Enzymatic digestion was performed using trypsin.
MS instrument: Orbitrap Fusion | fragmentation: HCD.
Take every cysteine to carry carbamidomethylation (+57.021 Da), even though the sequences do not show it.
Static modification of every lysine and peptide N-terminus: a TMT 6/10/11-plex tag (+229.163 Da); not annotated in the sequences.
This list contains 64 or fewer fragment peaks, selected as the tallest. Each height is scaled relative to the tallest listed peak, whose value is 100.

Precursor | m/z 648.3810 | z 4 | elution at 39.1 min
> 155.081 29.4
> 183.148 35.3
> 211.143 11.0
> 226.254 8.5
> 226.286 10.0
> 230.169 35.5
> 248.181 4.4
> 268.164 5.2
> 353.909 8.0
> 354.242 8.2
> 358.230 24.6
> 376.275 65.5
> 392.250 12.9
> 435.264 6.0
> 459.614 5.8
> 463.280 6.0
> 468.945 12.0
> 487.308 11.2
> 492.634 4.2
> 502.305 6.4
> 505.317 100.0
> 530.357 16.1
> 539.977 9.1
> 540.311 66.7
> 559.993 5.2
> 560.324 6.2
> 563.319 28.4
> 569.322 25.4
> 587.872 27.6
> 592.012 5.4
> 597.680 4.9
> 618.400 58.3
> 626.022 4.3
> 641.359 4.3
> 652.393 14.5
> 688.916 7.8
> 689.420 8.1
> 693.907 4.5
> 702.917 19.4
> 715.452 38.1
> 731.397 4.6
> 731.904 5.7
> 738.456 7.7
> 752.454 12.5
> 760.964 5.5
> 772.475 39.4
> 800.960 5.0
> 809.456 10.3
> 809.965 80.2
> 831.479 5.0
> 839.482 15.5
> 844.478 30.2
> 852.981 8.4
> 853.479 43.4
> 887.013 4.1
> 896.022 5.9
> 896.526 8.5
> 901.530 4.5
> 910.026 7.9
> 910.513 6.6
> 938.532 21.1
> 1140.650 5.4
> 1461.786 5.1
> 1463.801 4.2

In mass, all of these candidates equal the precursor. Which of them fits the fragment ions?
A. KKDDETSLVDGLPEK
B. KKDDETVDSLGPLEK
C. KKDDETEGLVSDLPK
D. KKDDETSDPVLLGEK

B - KKDDETVDSLGPLEK. Match counts for b and y ions: 16 for A, 22 for B, 9 for C and 10 for D.

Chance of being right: 99%
Ion assignments: y(1) at 376.275, y(2) at 505.317, y(3) at 618.400, y(4) at 715.452, y(4)²⁺ at 358.230, y(5) at 772.475, b(3)²⁺ at 530.357, b(3)³⁺ at 353.909, b(4)²⁺ at 587.872, b(4)³⁺ at 392.250, b(5)²⁺ at 652.393, b(5)³⁺ at 435.264, b(6)²⁺ at 702.917, b(6)³⁺ at 468.945, b(7)²⁺ at 752.454, b(8)²⁺ at 809.965, b(8)³⁺ at 540.311, b(9)²⁺ at 853.479, b(9)³⁺ at 569.322, b(10)²⁺ at 910.026, b(11)²⁺ at 938.532, b(11)³⁺ at 626.022, y(2)-H2O at 487.308, b(6)-H2O²⁺ at 693.907, b(8)-H2O²⁺ at 800.960, b(9)-H2O²⁺ at 844.478, internal GP at 155.081, internal PL-CO at 183.148, internal PL at 211.143, internal LGP at 268.164, cleaved tag at 230.169, b(3)³⁺ 13C at 354.242